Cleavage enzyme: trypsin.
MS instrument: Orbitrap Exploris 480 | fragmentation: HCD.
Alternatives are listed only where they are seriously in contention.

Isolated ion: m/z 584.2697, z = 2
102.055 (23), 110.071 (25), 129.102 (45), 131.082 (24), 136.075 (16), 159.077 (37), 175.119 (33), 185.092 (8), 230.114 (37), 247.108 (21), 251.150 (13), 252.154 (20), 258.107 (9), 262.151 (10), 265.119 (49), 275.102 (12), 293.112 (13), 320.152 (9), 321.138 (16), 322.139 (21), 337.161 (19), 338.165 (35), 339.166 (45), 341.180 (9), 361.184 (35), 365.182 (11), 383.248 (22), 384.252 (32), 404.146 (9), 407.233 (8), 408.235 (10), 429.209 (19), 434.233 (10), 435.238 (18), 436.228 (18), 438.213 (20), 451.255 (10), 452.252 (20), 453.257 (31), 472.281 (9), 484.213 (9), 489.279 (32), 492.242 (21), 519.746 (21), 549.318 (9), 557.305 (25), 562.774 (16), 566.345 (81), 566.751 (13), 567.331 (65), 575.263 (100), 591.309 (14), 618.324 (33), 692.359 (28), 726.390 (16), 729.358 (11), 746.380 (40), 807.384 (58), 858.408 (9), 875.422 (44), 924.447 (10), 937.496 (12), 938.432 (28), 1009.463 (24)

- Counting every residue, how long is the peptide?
  The peptide is 11 residues long.

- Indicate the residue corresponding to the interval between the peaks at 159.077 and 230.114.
  The step is 71.037; alanine (A) has residue mass 71.037 and matches it.

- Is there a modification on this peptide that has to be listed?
  None.

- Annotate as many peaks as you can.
  prec-H2O²⁺ 575.263, y7 807.384, b2 159.077, b3 230.114, y1 175.119, y8 938.432, y6 692.359, y9 1009.463, a2 131.082, E immonium 102.055, y4 492.242, y5 591.309, y2 262.151

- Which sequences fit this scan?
  SAAMDTVTESR
Probability: 0.99

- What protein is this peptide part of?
  Inosine-5'-monophosphate dehydrogenase (guaB, A0A1M5CX75, Desulfofundulus australicus), residues 49 to 59; the same sequence is also encoded elsewhere (other genes: 2).

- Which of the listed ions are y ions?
  y1, y2, y4, y5, y6, y7, y8 and y9.

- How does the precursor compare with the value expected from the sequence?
  Calculated m/z: 584.2692; error: +0.9 ppm.

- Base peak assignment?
  The m/z 575.263 peak is prec-H2O²⁺, meaning the whole peptide after loss of water.